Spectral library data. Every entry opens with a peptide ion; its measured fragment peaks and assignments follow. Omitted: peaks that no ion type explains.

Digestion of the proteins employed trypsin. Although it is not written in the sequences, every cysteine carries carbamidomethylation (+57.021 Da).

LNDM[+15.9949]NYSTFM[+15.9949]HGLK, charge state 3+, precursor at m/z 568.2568
(110.071,19) [Imm-H]
(120.081,20) [Imm-F]
(129.102,23) [y1-H2O]
(130.086,10) [y1-NH3]
(136.075,100) [Imm-Y]
(147.113,19) [y1]
(211.107,3) [b2-NH3]
(228.134,3) [b2]
(260.196,4) [y2]
(317.217,4) [y3]
(377.113,7) [internal-NDM[+15.9949]]
(454.275,8) [y4]
(537.312,3) [y5-CH4SO]
(550.267,2) [y9²⁺]
(684.380,9) [y6-CH4SO]
(748.377,7) [y6]
(785.430,6) [y7-CH4SO]
(849.428,8) [y7]
(872.459,10) [y8-CH4SO]
(936.455,9) [y8]
(1035.518,3) [y9-CH4SO]
(1099.516,3) [y9]
Confidence: 99%

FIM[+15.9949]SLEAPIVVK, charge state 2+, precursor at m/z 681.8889
(102.055,10) [Imm-E]
(120.081,93) [Imm-F]
(129.102,72) [y1-H2O]
(130.086,28) [y1-NH3]
(147.113,41) [y1]
(173.128,16) [internal-SL-CO]
(183.150,9) [internal-PI-CO]
(201.124,12) [internal-SL]
(207.080,9) [internal-M[+15.9949]S-CO]
(211.144,9) [internal-PI]
(215.140,12) [internal-LE-CO]
(233.165,100) [a2]
(235.075,14) [internal-M[+15.9949]S]
(243.135,9) [internal-LE]
(246.181,18) [y2]
(261.126,9) [internal-IM[+15.9949]]
(261.159,44) [b2]
(310.211,10) [internal-PIV]
(345.249,19) [y3]
(408.195,17) [b3]
(477.215,10) [b4-H2O]
(495.226,9) [b4]
(555.386,43) [y5]
(626.424,48) [y6]
(755.464,59) [y7]
(868.551,37) [y8]
(955.581,59) [y9]
(1038.616,51) [y10-CH4SO]
(1102.613,32) [y10]
Confidence: 99%

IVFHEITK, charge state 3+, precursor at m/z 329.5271
(110.071,39) [Imm-H]
(120.081,100) [Imm-F]
(129.102,53) [y1-H2O]
(130.086,40) [y1-NH3]
(147.113,48) [y1]
(185.164,39) [a2]
(187.144,5) [internal-IT-CO]
(197.128,6) [internal-IT-H2O]
(213.160,7) [b2]
(215.138,11) [internal-IT]
(219.149,50) [internal-VF-CO]
(230.149,11) [y2-H2O]
(239.114,6) [internal-HE-CO]
(247.144,6) [internal-VF]
(248.160,32) [y2]
(249.098,5) [internal-HE-H2O]
(257.139,12) [internal-FH-CO]
(267.108,39) [internal-HE]
(285.134,47) [internal-FH]
(305.170,6) [y5-H2O²⁺]
(314.176,86) [y5²⁺]
(361.243,22) [y3]
(362.181,23) [internal-HEI-H2O]
(378.704,6) [y6-H2O²⁺]
(380.191,23) [internal-HEI]
(384.202,17) [internal-VFH]
(387.710,54) [y6²⁺]
(414.176,36) [internal-FHE]
(437.244,13) [y7²⁺]
(472.276,11) [y4-H2O]
(481.239,11) [internal-HEIT]
(490.286,39) [y4]
(513.245,17) [internal-VFHE]
(527.259,14) [internal-FHEI]
(609.334,8) [y5-H2O]
(626.328,6) [b5]
(627.344,74) [y5]
(774.411,25) [y6]
Confidence: 99%